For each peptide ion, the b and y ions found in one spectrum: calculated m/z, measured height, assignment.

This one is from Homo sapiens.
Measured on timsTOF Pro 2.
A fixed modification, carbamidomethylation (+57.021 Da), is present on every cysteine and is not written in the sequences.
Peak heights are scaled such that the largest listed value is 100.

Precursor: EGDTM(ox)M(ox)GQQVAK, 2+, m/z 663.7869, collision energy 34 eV
1109.42 = 94 "b10"
1025.48 = 100 "y9"
1010.36 = 78 "b9"
924.43 = 16 "y8"
882.30 = 49 "b8"
777.39 = 50 "y7"
630.36 = 73 "y6"
445.28 = 93 "y4"
317.22 = 87 "y3"

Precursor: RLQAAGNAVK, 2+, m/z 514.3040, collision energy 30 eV
881.50 = 23 "b9"
782.43 = 100 "b8"
758.42 = 65 "y8"
711.39 = 62 "b7"
597.35 = 58 "b6"
540.33 = 63 "b5"
488.28 = 63 "y5"

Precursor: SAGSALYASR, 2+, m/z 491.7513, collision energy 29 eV
895.46 = 44 "y9"
824.43 = 80 "y8"
767.40 = 68 "y7"
680.37 = 22 "y6"
609.34 = 39 "y5"
496.25 = 100 "y4"
374.17 = 6 "b5"
333.19 = 51 "y3"

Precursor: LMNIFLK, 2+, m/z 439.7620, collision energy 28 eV
765.43 = 100 "y6"
732.41 = 13 "b6"
634.39 = 37 "y5"
520.35 = 20 "y4"
472.26 = 32 "b4"
407.27 = 30 "y3"
359.17 = 21 "b3"
260.20 = 39 "y2"
245.13 = 30 "b2"

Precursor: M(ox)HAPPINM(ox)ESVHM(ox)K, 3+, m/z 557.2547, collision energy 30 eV
1007.43 = 52 "y8"
893.39 = 45 "y7"
777.37 = 54 "b7"
746.35 = 39 "y6"
663.33 = 44 "b6"
617.31 = 66 "y5"
609.29 = 54 "y10++"
530.28 = 30 "y4"
504.22 = 86 "y8++"
453.19 = 53 "b4"
447.20 = 34 "y7++"
431.21 = 73 "y3"
356.14 = 100 "b3"
285.10 = 38 "b2"

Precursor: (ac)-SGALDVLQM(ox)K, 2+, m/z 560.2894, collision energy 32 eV
990.53 = 3 "y9"
933.51 = 24 "y8"
862.47 = 37 "y7"
749.39 = 100 "y6"
698.37 = 21 "b7"
634.36 = 23 "y5"
585.29 = 26 "b6"
535.29 = 52 "y4"
486.22 = 46 "b5"
422.21 = 36 "y3"
371.19 = 15 "b4"
294.15 = 27 "y2"
258.11 = 40 "b3"

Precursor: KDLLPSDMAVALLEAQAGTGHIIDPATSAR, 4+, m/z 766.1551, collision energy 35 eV
1295.67 = 19 "y13"
1254.68 = 18 "b12"
1141.59 = 53 "b11"
1137.60 = 17 "y11"
1116.59 = 30 "b22++"
1081.58 = 32 "y22++"
1080.58 = 25 "y10"
1070.56 = 15 "b10"
1046.06 = 48 "y21++"
996.53 = 71 "y20++"
971.49 = 51 "b9"
963.01 = 54 "b19++"
961.01 = 74 "y19++"
943.52 = 27 "y9"
912.48 = 27 "b18++"
904.47 = 100 "y18++"
900.45 = 41 "b8"
848.45 = 55 "b16++"
847.93 = 94 "y17++"
830.44 = 31 "y8"
784.42 = 65 "b15++"
783.41 = 78 "y16++"
769.41 = 17 "b7"
748.91 = 48 "b14++"
747.89 = 98 "y15++"
717.35 = 34 "y7"
684.38 = 26 "b13++"
683.86 = 85 "y14++"
648.34 = 56 "y13++"
627.84 = 98 "b12++"
619.83 = 46 "y12++"
602.33 = 74 "y6"
571.30 = 38 "b11++"
569.30 = 26 "y11++"
540.79 = 46 "y10++"
535.78 = 34 "b10++"
486.25 = 74 "b9++"
470.30 = 61 "b4"
450.73 = 38 "b8++"
357.21 = 42 "b3"

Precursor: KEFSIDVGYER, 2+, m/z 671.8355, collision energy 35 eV
1214.57 = 68 "y10"
1168.55 = 5 "b10"
1085.53 = 25 "y9"
938.46 = 54 "y8"
876.45 = 51 "b8"
851.43 = 29 "y7"
819.42 = 34 "b7"
738.34 = 41 "y6"
720.36 = 35 "b6"
623.31 = 96 "y5"
605.33 = 33 "b5"
524.25 = 56 "y4"
492.25 = 47 "b4"
467.22 = 61 "y3"
405.21 = 100 "b3"
258.14 = 47 "b2"

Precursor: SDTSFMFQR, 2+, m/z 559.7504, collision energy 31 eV
916.43 = 27 "y7"
816.32 = 23 "b7"
815.39 = 60 "y6"
728.35 = 100 "y5"
581.29 = 47 "y4"
450.25 = 43 "y3"
391.15 = 29 "b4"
304.11 = 17 "b3"
303.18 = 27 "y2"